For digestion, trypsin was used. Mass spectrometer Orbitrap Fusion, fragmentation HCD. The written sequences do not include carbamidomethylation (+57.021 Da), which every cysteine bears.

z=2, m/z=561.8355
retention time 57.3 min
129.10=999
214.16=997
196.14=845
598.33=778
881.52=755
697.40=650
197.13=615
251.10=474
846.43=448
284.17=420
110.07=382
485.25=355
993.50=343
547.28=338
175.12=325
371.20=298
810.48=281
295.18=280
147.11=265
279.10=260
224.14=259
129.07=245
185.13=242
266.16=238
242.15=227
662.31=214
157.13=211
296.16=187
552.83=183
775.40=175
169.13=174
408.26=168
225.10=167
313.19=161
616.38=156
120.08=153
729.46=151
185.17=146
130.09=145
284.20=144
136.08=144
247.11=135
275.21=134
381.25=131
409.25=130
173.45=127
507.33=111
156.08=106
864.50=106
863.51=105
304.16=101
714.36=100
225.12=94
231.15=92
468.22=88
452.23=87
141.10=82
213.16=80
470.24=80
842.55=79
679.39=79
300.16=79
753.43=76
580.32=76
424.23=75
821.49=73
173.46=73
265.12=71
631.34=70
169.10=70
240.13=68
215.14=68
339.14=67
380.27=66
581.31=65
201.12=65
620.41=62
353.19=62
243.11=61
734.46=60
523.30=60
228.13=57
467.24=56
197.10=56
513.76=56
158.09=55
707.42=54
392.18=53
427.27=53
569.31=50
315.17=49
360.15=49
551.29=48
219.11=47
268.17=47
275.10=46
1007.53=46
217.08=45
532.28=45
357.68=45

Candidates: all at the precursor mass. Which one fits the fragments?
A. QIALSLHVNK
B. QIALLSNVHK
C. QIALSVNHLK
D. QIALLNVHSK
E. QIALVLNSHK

Option E, QIALVLNSHK.

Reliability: 0.99
Assignments: 110.07 is immonium H | 129.10 is y1-H2O | 130.09 is y1-NH3 | 147.11 is y1 | 157.13 is int IA-CO | 185.13 is int IA | 185.17 is int LV-CO | 197.10 is int SH-CO | 213.16 is int LV | 214.16 is a2 | 224.14 is b2-H2O | 225.10 is int SH | 225.12 is b2-NH3 | 228.13 is int LN | 242.15 is b2 | 266.16 is y2-H2O | 284.17 is y2 | 284.20 is int ALV | 295.18 is b3-H2O | 296.16 is b3-NH3 | 313.19 is b3 | 315.17 is int LNS | 339.14 is int NSH | 353.19 is y3-H2O | 371.20 is y3 | 408.26 is b4-H2O | 409.25 is b4-NH3 | 452.23 is int LNSH | 467.24 is y4-H2O | 468.22 is y4-NH3 | 485.25 is y4 | 507.33 is b5-H2O | 552.83 is prec-H2O++ | 580.32 is y5-H2O | 581.31 is y5-NH3 | 598.33 is y5 | 620.41 is b6-H2O | 679.39 is y6-H2O | 697.40 is y6 | 734.46 is b7-H2O | 810.48 is y7 | 821.49 is b8-H2O | 863.51 is y8-H2O | 864.50 is y8-NH3 | 881.52 is y8
Likely interfering peptide: KFALDAVSDR, 2+, precursor 561.30. Ions: 175.12 is y1 | 547.28 is y5 | 662.31 is y6 | 775.40 is y7 | 846.43 is y8 | 993.50 is y9